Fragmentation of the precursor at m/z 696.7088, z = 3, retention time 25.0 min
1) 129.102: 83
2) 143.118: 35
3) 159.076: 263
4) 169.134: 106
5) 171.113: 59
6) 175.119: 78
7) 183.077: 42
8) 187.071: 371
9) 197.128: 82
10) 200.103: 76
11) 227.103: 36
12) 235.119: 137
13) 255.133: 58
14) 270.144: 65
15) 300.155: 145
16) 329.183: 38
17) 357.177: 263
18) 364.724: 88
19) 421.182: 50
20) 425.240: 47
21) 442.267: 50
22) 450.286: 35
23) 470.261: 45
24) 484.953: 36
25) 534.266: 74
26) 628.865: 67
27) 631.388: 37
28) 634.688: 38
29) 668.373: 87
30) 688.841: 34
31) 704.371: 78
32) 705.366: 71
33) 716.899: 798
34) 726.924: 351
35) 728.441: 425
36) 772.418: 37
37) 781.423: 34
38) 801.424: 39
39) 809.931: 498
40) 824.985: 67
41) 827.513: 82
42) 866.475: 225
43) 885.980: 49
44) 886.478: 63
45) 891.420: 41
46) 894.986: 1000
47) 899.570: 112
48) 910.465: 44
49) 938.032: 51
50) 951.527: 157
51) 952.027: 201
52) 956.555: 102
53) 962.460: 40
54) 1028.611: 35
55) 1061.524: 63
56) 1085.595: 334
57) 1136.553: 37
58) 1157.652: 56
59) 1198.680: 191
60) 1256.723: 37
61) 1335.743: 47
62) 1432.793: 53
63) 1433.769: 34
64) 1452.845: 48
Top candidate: DALGLGEPHIEEVPTQKVR
Assignment confidence: very high, 99%
PTMs: none
Monoisotopic mass: 2087.1011 Da
Mass error: +1.7 ppm
Intensity explained: 78%
Bonds covered: 14 of 18
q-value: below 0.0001
Source protein: Methylmalonyl-CoA epimerase (Amuc_0200, B2UM95)
Residues: 24-42
Order taken from the database: D1-A2, T15-V18
Fragment assignments: int LG-CO at 143.118; a2+ at 159.076; int VP-CO at 169.134; int LG at 171.113; y1+ at 175.119; b2+ at 187.071; int VP at 197.128; int EP at 227.103; int PH at 235.119; b3+ at 300.155; a4+ at 329.183; b4+ at 357.177; y6++ at 364.724; int GEPH at 421.182; a5+ at 442.267; b5+ at 470.261; y5+ at 631.388; y17+++ at 634.688; y11++ at 668.373; y12++ at 716.899; y6+ at 728.441; y13-H2O++ at 772.418; y13++ at 781.423; y14-NH3++ at 801.424; y14++ at 809.931; y7+ at 827.513; y15++ at 866.475; y16-H2O++ at 885.980; y16-NH3++ at 886.478; y16++ at 894.986; y17++ at 951.527; y17++ 13C at 952.027; y8+ at 956.555; y9+ at 1085.595; y10+ at 1198.680; y11+ at 1335.743; y12+ at 1432.793
Likely also present: AQQEPVKEPEPVPVVEEPKATLITR, 4+, precursor 696.88. Ions: b2+ at 200.103; y8+ at 899.570; b8+ at 910.465; y9+ at 1028.611; b10+ at 1136.553; y10+ at 1157.652; y11+ at 1256.723; y13+ at 1452.845

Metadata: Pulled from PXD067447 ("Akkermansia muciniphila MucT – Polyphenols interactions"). Source species: Akkermansia muciniphila ATCC BAA-835. Sample details: strain: MucT (ATCC BAA-835); material: cells; medium: basal medium; treatment: vehicle control; time: 21 h. Digested with trypsin. Fragment spectra were generated by HCD and measured on Orbitrap Exploris 480.